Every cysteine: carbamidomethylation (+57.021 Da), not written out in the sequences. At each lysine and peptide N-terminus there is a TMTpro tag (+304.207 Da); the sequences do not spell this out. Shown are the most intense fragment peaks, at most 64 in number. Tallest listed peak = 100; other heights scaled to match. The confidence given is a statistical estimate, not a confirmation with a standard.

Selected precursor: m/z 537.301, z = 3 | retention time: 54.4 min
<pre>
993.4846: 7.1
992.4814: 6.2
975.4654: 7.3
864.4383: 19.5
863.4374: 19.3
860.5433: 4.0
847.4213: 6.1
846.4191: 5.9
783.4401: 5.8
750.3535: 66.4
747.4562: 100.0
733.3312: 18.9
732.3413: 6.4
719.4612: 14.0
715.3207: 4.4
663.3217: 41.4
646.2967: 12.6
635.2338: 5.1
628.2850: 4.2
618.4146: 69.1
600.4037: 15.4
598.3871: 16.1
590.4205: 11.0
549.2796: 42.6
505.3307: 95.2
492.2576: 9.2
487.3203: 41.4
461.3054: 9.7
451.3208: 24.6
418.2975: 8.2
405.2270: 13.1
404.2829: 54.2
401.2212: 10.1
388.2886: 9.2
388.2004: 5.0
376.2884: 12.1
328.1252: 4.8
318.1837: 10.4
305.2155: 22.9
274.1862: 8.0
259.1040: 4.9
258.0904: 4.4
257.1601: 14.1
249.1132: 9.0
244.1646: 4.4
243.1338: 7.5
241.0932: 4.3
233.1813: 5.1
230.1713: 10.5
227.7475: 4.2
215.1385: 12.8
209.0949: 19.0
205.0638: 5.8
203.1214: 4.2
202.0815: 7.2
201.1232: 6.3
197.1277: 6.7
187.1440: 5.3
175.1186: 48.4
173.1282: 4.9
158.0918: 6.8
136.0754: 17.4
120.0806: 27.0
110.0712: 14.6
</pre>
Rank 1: VTLELSNGSMVR
Assignment confidence: confident, 99%
Also possible: none
Mods: only the fixed ones
Monoisotopic mass: 1608.8830 Da
Explained intensity: 78%
Bonds covered: 11 of 11
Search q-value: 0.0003
Source protein: Anaphase-promoting complex subunit 1 (ANAPC1, Q9H1A4)
Protein's organism: Homo sapiens
Observed mass: 1608.881 Da
Stretches of unproven order: none
Peaks accounted for: 747.4562: b4+, 505.3307: b2+, 618.4146: b3+, 750.3535: y7+, 404.2829: b1+, 175.1186: y1+, 549.2796: y5+, 487.3203: b2-H2O+, 663.3217: y6+, 305.2155: tag ion, 864.4383: y8+ M+1, 863.4374: y8+, 733.3312: y7-NH3+, 600.4037: b3-H2O+, 257.1601: y2-NH3+, 719.4612: a4+, 405.2270: y3+, 215.1385: int(TL), 646.2967: y6-NH3+, 376.2884: a1+, 590.4205: a3+, 492.2576: y4+, 274.1862: y2+, 243.1338: int(LE), 975.4654: y9-NH3+, 202.0815: int(SN), 993.4846: y9+ M+1, 158.0918: y1-NH3+, 197.1277: int(TL-H2O), 732.3413: y7-H2O+, 201.1232: int(LS), 992.4814: y9+, 847.4213: y8-NH3+ M+1, 846.4191: y8-NH3+, 187.1440: int(TL-CO), 388.2004: y3-NH3+, 259.1040: int(SNG), 173.1282: int(LS-CO), 241.0932: int(SNG-H2O), 860.5433: b5+

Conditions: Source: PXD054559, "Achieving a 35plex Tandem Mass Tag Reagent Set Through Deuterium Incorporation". Organism of origin: Homo sapiens. The sample: material: cells. For digestion, trypsin was used. Fragmentation was carried out by HCD.